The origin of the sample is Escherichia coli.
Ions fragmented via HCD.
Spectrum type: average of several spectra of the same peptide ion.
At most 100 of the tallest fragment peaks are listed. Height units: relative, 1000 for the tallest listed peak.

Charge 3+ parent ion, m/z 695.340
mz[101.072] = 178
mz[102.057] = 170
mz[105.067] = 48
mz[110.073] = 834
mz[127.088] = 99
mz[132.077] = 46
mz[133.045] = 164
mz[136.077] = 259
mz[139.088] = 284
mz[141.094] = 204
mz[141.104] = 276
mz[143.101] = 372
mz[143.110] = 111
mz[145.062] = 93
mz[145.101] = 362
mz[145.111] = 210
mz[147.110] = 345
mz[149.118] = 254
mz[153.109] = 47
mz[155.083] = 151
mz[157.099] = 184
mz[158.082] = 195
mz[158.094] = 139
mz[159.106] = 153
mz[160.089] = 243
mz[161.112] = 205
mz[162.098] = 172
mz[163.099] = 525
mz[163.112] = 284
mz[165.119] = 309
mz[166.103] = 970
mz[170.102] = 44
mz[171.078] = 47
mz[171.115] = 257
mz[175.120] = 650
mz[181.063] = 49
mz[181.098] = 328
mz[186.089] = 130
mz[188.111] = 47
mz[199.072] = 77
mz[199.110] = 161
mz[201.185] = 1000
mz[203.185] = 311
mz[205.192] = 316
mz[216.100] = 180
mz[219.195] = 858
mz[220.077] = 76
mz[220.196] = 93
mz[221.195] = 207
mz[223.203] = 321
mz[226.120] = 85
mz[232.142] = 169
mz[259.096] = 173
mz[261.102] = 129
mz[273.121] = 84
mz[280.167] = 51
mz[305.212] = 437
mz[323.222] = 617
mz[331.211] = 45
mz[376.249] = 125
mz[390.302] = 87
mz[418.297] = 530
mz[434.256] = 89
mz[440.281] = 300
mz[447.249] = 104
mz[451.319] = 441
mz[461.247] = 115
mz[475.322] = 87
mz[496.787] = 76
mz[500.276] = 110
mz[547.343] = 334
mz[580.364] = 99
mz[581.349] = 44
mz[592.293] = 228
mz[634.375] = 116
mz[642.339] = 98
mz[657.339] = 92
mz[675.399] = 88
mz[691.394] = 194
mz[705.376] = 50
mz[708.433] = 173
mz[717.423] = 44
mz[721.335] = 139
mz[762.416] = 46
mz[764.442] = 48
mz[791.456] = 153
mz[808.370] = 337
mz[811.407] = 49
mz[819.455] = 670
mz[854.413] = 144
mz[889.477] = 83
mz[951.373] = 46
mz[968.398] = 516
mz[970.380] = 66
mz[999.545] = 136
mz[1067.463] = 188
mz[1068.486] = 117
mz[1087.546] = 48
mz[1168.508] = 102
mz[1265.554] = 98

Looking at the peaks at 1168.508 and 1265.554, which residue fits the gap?
With a residue mass of 97.053, proline (P) matches the gap of 97.046.

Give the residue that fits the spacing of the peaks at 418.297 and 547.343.
Here the gap is 129.046, a match for glutamate (E) with its residue mass of 129.043.

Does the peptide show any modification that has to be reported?
Yes, namely an iTRAQ 8-plex tag on the N-terminus, carbamidomethylation on C9 and carbamidomethylation on C13.

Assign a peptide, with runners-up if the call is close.
[+304.2054]-IESGQPTVC[+57.0215]SETC[+57.0215]VGR
ID confidence: very strong
Next best: -

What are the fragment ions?
y1 175.120 | y2 232.142 | y3 331.211 | y5 592.293 | y6 721.335 | y7 808.370 | y8 968.398 | y9 1067.463 | y10 1168.508 | y11 1265.554 | b1 418.297 | b2 547.343 | b3 634.375 | b4 691.394 | b5 819.455 | y1-NH3 158.094 | y8-NH3 951.373 | b7-H2O 999.545 | a1 390.302 | a5 791.456 | int(SGQ) 273.121 | immonium Q 101.072 | immonium E 102.057 | immonium C(cam) 133.045 | intact tag 305.212